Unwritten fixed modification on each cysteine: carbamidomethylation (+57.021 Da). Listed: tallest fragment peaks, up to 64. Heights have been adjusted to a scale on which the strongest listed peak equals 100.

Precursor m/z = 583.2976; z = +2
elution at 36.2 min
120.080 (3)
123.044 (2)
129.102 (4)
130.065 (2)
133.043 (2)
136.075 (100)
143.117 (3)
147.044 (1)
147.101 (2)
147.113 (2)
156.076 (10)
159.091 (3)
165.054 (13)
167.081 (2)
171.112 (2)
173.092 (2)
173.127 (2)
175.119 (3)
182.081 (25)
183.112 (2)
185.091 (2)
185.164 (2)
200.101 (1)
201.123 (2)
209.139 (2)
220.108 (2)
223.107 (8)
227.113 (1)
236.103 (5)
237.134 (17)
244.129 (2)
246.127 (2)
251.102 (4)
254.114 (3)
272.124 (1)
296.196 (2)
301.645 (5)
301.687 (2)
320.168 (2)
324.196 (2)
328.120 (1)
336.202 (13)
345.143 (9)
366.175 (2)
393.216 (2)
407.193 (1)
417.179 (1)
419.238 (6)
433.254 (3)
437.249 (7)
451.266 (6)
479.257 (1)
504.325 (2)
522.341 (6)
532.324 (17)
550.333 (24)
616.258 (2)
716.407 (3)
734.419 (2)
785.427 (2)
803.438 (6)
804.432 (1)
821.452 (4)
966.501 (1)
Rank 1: VHVTLPSSYY
Conf.: almost certain
Formula: C55H80N12O16 | Monoisotopic mass: 1164.5815 Da | Precursor mass error: -0.8 ppm | Intensity explained: 74% | Backbone bonds with an ion: 8 of 9 | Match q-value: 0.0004 | Specificity: one end was not made by the enzyme
Assignments: 182.081 y1 +Y, 345.143 y2 +Y, 616.258 y5 +PSS, 237.134 b2 +VH, 336.202 b3 +V, 437.249 b4 +T, 550.333 b5 +L, 324.196 b6^2 +P, 734.419 b7 +S, 821.452 b8 +S, 419.238 b4-18, 532.324 b5-18, 716.407 b7-18, 803.438 b8-18, 966.501 b9-18, 209.139 a2, 522.341 a5, 167.081 PS-18 internal, 173.127 VT-28 internal, 183.112 VT-18 internal, 185.091 PS internal, 201.123 VT internal, 223.107 SY-28 internal, 251.102 SY internal, 254.114 PSS-18 internal, 272.124 PSS internal, 451.266 HVTL internal, 136.075 imm(Y)

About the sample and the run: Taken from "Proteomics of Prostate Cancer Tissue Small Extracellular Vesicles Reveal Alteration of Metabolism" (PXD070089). The sample derives from Mus musculus. sEVs isolated by ultracentrifugation with an iodixanol cushion; urea lysis, reduction and alkylation, acetone precipitation, trypsin digestion, C18 desalting; label-free LC-MS/MS on a Q Exactive HF. Experimental condition: material: prostate tissue small extracellular vesicles; extract: ultracentrifugation with iodixanol density cushion. Digested with trypsin. The spectra come from Q Exactive HF, and fragmentation was by HCD.